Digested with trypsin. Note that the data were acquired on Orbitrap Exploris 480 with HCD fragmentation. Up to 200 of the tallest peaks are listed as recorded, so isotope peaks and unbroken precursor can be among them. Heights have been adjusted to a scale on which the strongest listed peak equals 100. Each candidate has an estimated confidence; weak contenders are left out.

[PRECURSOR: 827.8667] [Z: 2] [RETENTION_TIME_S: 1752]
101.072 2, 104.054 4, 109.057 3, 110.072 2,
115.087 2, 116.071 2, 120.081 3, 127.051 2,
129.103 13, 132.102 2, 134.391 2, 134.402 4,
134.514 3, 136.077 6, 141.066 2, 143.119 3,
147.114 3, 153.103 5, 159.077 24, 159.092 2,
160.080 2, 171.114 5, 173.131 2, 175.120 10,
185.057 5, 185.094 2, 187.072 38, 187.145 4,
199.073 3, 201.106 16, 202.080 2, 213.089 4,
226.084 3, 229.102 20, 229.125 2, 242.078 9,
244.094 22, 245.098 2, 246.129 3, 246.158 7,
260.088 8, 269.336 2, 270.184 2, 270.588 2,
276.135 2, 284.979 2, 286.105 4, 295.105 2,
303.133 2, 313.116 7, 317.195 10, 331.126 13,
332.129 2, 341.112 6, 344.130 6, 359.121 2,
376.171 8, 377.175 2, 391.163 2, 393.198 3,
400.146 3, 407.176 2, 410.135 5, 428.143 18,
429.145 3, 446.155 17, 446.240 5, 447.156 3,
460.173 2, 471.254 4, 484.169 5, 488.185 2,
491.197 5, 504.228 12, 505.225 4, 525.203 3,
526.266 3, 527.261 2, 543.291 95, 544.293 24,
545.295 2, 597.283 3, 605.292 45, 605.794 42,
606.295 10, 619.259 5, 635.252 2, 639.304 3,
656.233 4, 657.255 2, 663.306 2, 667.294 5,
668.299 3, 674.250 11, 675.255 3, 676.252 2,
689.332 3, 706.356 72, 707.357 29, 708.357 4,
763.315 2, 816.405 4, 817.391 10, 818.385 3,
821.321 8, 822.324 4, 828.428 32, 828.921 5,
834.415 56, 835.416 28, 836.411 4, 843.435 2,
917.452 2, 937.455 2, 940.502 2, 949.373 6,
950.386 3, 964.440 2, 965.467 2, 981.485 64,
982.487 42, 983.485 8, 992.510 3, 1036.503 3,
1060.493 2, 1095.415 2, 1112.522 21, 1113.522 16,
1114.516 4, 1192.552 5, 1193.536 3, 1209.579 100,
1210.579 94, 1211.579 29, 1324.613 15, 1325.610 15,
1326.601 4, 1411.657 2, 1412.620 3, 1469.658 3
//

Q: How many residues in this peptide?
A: 15 residues in total.

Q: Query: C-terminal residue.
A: R, arginine.

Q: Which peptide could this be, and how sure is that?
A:
- DAGSDPMFQYPEAAR - 99%

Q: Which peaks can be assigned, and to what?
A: 175.120 y1, 246.158 y2, 317.195 y3, 446.240 y4, 543.291 y5, 706.356 y6, 834.415 y7, 981.485 y8, 1112.522 y9, 1209.579 y10, 605.292 y10++, 1324.613 y11, 1411.657 y12, 187.072 b2, 244.094 b3, 331.126 b4, 446.155 b5, 674.250 b7, 821.321 b8, 949.373 b9, 526.266 y5-NH3, 689.332 y6-NH3, 816.405 y7-H2O, 817.391 y7-NH3, 1192.552 y10-NH3, 226.084 b3-H2O, 313.116 b4-H2O, 428.143 b5-H2O, 525.203 b6-H2O, 656.233 b7-H2O, 1095.415 b10-NH3, 159.077 a2, 303.133 a4, 185.094 internal DP-CO, 201.106 internal PM-CO, 213.089 internal DP, 229.102 internal PM, 242.078 internal GSD-H2O, 260.088 internal GSD, 276.135 internal FQ, 344.130 internal DPM, 376.171 internal PMF, 407.176 internal MFQ, 491.197 internal DPMF, 504.228 internal PMFQ, 667.294 internal PMFQY, 101.072 immonium Q, 104.054 immonium M, 120.081 immonium F, 136.077 immonium Y, 160.080 a2 iso1, 245.098 b3 iso1, 332.129 b4 iso1, 377.175 internal PMF iso1, 429.145 b5-H2O iso1, 447.156 b5 iso1, 544.293 y5 iso1, 545.295 y5 iso2, 605.794 y10++ iso1, 606.295 y10++ iso2, 668.299 internal PMFQY iso1, 675.255 b7 iso1, 676.252 b7 iso2, 707.357 y6 iso1, 708.357 y6 iso2, 822.324 b8 iso1, 835.416 y7 iso1, 982.487 y8 iso1, 983.485 y8 iso2, 1113.522 y9 iso1, 1114.516 y9 iso2, 1210.579 y10 iso1, 1211.579 y10 iso2, 1325.610 y11 iso1

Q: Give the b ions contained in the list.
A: b2, b3, b4, b5, b7, b8 and b9.

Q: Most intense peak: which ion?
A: For m/z 1209.579, the assignment is y10: the last 10 residues (PMFQYPEAAR), charge 1+.

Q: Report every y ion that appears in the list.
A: y1, y2, y3, y4, y5, y6, y7, y8, y9, y10, y11 and y12.

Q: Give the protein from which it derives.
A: GAF domain-containing protein (C3Y92_13180, A0A4P6HLR5, Solidesulfovibrio carbinolicus), residues 96 to 110.